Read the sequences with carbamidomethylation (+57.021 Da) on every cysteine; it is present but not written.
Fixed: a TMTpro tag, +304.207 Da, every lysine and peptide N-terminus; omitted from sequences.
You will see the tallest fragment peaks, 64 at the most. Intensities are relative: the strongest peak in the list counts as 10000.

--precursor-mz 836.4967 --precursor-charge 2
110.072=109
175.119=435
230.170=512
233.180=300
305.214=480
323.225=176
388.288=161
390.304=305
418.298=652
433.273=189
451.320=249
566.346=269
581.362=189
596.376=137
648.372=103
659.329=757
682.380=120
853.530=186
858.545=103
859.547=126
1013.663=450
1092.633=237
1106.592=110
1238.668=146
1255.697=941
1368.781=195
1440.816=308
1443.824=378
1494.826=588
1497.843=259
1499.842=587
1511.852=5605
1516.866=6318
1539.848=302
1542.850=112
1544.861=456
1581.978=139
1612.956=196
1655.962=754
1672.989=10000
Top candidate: IYKPNICR
Certainty: probable
Alternative assignments: none
Chemical formula: C63[13C]14H128N16[15N]4O18S
Calculated monoisotopic mass: 1670.9787 Da
Precursor mass error: +0.1 ppm
Share of listed intensity explained: 10%
Bonds covered: 4 of 7
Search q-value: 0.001
Source protein: Alpha-2-macroglobulin (LOC103057914, A0A9F5J5F3)
Protein positions: 676-683
Residues the ladder does not order: P4-C7
Ions assigned: 175.119 = y1 +R; 659.329 = y5; 418.298 = b1 +I; 581.362 = b2 +Y; 1013.663 = b3 +K; 390.304 = a1; 305.214 = whole tag

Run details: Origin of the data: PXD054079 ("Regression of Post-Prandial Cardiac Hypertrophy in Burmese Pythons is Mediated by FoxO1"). The sample derives from Python bivittatus. Sample conditions: material: heart ventricle tissue; mixed: pooled feeding timepoints (TMT multiplex). Peptides were generated by digestion with trypsin. Instrument of acquisition: Q Exactive HF-X. Charge deconvolution was applied to those fragments whose charge was readable.